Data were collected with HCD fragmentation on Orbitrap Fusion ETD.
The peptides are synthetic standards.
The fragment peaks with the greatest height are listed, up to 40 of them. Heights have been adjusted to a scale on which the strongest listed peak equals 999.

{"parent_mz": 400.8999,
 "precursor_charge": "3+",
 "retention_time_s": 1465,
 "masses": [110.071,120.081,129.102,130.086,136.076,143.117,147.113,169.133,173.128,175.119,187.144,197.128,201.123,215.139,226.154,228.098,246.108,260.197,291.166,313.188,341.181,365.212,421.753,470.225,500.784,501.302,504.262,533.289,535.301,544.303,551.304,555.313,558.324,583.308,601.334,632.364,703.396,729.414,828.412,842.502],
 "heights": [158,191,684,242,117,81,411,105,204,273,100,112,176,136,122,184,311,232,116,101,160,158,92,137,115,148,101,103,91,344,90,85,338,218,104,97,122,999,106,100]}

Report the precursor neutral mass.
Multiplying (m/z − 1.00728) by 3 gives a neutral mass of 1199.678 Da.

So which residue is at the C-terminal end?
Lysine (K).

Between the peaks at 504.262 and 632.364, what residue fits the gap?
A gap of 128.102 fits lysine (K), residue mass 128.095.

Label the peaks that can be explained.
147.113: y1 +K
260.197: y2 +L
504.262: y4 +DE
632.364: y5 +K
729.414: y6 +P
365.212: y6++
842.502: y7 +L
421.753: y7++
500.784: y9++ +GT
544.303: y10++ +S
201.123: b2 +LS
129.102: y1-H2O
130.086: y1-NH3
535.301: y10-H2O++
341.181: b4-H2O
173.128: a2
187.144: internal TL-CO
197.128: internal TL-H2O
215.139: internal TL
226.154: internal PK
228.098: internal SGT-H2O
246.108: internal SGT
470.225: internal PKDE
583.308: internal PKDEL

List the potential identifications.
LSGTLPKDELK (high, 99%)

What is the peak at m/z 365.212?
The peak at m/z 365.212 comes from y6++, that is, the last 6 residues (PKDELK), charge 2+.

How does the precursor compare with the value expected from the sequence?
The calculated m/z is 400.8993, so the error is +1.4 ppm.